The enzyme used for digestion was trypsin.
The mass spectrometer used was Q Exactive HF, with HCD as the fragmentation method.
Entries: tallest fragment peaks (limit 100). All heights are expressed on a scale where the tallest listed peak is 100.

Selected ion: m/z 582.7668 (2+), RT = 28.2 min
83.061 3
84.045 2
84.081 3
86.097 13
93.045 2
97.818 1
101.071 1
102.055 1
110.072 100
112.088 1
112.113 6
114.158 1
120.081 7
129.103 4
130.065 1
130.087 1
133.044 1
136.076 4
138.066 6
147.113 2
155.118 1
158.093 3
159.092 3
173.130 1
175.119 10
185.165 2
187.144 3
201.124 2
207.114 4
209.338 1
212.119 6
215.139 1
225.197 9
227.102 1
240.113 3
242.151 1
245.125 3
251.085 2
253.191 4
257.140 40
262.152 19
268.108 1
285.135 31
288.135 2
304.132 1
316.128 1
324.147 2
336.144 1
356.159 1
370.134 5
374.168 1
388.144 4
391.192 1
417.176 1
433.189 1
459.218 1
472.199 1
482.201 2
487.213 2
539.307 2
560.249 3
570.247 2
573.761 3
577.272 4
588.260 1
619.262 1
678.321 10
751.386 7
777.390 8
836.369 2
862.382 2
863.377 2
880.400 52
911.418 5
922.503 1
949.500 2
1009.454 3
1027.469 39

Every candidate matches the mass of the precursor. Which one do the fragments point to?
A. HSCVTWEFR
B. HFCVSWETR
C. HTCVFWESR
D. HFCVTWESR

The peptide is HFCVTWESR (D). The matched b and y ions number 2 for A, 8 for B, 6 for C and 12 for D.

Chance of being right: 99%
Assignments: 84.045: immonium E-H2O, 102.055: immonium E, 110.072: immonium H, 112.088: immonium R-NH3, 120.081: immonium F, 158.093: y1-NH3, 159.092: immonium W, 173.130: internal VT-CO, 175.119: y1, 201.124: internal VT, 245.125: y2-NH3, 251.085: internal FC, 257.140: a2, 262.152: y2, 285.135: b2, 288.135: internal TW, 304.132: internal CVT, 316.128: internal WE, 370.134: b3-H2O, 374.168: y3-NH3, 388.144: b3, 391.192: y3, 417.176: internal TWE, 459.218: a4, 487.213: b4, 560.249: y4-NH3, 570.247: b5-H2O, 573.761: precursor-H2O^2+, 577.272: y4, 588.260: b5, 678.321: y5, 777.390: y6, 862.382: y7-H2O, 863.377: y7-NH3, 880.400: y7, 1009.454: y8-H2O, 1027.469: y8